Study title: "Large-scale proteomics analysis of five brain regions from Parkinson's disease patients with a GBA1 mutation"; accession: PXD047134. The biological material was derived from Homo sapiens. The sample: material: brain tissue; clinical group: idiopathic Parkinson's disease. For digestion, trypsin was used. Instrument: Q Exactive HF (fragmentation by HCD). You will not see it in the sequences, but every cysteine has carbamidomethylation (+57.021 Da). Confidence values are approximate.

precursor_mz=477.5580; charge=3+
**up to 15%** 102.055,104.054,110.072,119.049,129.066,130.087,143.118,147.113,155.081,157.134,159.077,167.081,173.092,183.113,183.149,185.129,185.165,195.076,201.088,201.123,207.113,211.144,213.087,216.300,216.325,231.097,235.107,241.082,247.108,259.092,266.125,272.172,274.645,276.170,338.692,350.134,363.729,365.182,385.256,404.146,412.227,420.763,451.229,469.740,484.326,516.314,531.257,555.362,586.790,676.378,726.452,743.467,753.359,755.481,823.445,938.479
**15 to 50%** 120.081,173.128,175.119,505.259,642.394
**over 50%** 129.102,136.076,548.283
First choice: EEYADFKPFER, 99%
Mods: none | Calculated monoisotopic mass: 1429.6514 Da | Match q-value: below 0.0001 | Protein match: Reticulon-4 (RTN4, Q9NQC3) | Residues: 382-392 | Measured neutral mass: 1429.652 Da
Identified fragments: y1 175.119, y3 451.229, y4 548.283, y4^2+ 274.645, y5 676.378, y5^2+ 338.692, y6 823.445, y6^2+ 412.227, y7 938.479, y7^2+ 469.740, y8^2+ 505.259, y9^2+ 586.790, b2 259.092, y4-NH3 531.257, b2-H2O 241.082, b3-H2O 404.146, a1 102.055, a2 231.097, int(YA-CO) 207.113, int(YA) 235.107, int(FK) 276.170, int(YAD) 350.134, immonium F 120.081, immonium Y 136.076